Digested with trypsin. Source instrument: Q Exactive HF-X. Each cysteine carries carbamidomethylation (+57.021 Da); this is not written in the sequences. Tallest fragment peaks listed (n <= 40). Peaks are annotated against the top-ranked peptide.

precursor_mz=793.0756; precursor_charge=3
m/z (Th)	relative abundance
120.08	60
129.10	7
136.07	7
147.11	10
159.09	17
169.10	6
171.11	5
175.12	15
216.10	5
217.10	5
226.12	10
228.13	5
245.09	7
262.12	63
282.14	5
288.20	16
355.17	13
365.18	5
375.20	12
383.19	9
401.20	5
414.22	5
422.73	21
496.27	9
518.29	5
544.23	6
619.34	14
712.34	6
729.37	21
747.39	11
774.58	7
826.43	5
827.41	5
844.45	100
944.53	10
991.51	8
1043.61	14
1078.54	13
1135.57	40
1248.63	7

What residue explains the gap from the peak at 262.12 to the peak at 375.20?
A residue mass of 113.08, that of leucine or isoleucine (L/I), matches the observed gap of 113.08.

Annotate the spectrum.
175.12 y1 +R, 288.20 y2 +I, 518.29 y4 +TE, 619.34 y5 +T, 747.39 y6 +Q, 844.45 y7 +P, 422.73 y7++, 991.51 y8 +F, 1078.54 y9 +S, 1135.57 y10 +G, 1248.63 y11 +I, 262.12 b2 +FN, 375.20 b3 +L, 729.37 b6 +PAW, 826.43 b7 +P, 827.41 y7-NH3, 414.22 y7-NH3++, 245.09 b2-NH3, 712.34 b6-NH3, 169.10 int PA, 171.11 int IG, 226.12 int PQ, 228.13 int NL, 355.17 int PAW, 401.20 int PTTT, 120.08 immonium F, 159.09 immonium W

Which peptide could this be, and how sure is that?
{"FNLPAWPTTTIGSFPQTTEIR": 0.99}

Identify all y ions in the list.
y1, y2, y4, y5, y6, y7, y8, y9, y10 and y11.